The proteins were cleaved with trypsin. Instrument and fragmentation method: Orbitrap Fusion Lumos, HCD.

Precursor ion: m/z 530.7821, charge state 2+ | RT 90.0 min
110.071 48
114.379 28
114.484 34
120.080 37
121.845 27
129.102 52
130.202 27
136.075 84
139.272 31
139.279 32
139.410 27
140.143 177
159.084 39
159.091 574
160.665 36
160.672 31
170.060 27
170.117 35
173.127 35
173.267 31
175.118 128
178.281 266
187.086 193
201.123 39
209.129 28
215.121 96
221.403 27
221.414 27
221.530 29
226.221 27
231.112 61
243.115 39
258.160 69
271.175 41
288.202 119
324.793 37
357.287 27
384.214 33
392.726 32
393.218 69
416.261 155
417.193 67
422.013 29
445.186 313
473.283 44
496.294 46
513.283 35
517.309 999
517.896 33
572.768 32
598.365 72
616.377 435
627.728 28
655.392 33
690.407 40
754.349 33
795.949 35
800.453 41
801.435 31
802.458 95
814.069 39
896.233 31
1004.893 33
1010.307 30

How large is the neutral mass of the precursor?
The neutral mass is 1059.550 Da, from (m/z − 1.00728) × 2.

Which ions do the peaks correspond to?
Imm-F: 120.080
Imm-W: 159.091
int VT-CO: 173.127
y1: 175.118
int VT: 201.123
a2: 231.112
y2-NH3: 271.175
y2: 288.202
y6-H2O^2: 392.726
y6-NH3^2: 393.218
y3: 416.261
a3: 417.193
b3: 445.186
y4: 517.309
y5-H2O: 598.365
y5: 616.377
y6: 802.458

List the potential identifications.
(pyro)-QFWVTQLR (prob. 0.99)

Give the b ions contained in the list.
b3.

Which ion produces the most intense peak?
The identity of the m/z 517.309 peak is y4: the last 4 residues (TQLR), charge 1+.

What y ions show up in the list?
y1, y2, y3, y4, y5 and y6.